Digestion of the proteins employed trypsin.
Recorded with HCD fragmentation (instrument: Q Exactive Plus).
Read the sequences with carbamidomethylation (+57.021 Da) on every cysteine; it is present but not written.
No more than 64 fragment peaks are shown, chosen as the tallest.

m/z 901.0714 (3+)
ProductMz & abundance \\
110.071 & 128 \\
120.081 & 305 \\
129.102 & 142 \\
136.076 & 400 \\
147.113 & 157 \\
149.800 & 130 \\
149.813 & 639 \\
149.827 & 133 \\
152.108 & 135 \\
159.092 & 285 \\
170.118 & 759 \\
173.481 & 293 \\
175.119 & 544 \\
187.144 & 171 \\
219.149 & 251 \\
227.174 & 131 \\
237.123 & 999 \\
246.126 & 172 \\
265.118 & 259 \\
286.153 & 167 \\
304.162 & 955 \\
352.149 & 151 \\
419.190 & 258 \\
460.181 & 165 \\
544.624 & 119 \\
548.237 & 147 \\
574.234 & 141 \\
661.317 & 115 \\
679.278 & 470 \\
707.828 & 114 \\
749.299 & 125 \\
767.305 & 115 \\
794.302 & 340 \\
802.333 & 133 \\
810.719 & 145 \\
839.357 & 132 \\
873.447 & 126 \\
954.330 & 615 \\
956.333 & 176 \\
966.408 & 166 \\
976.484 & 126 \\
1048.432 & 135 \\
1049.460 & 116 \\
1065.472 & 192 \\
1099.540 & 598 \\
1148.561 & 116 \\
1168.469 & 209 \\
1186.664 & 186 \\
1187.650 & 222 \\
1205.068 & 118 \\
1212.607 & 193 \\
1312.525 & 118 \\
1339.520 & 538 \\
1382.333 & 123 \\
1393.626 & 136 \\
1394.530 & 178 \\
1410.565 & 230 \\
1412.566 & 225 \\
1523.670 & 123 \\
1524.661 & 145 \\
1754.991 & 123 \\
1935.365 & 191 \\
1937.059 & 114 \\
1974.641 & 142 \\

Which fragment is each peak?
175.119 (y1), 304.162 (y2), 419.190 (y3), 548.237 (y4), 679.278 (y5), 794.302 (y6), 954.330 (y7), 1168.469 (y8), 1339.520 (y10), 1410.565 (y11), 1523.670 (y12), 265.118 (b2), 352.149 (b3), 767.305 (b6), 966.408 (b8), 1065.472 (b9), 286.153 (y2-H2O), 749.299 (b6-H2O), 1048.432 (b9-NH3), 237.123 (a2), 227.174 (internal-IL), 136.076 (immonium Y), 159.092 (immonium W), 1524.661 (y12 M+1)

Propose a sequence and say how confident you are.
TYSWDNAQVILAGNK[hydroxyisobutyryl]CDMEDER - probable, 90%

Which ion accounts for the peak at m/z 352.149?
The peak at m/z 352.149 belongs to b3, i.e. the first 3 residues (TYS), charge 1+.

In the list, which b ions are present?
b2, b3, b6, b8 and b9.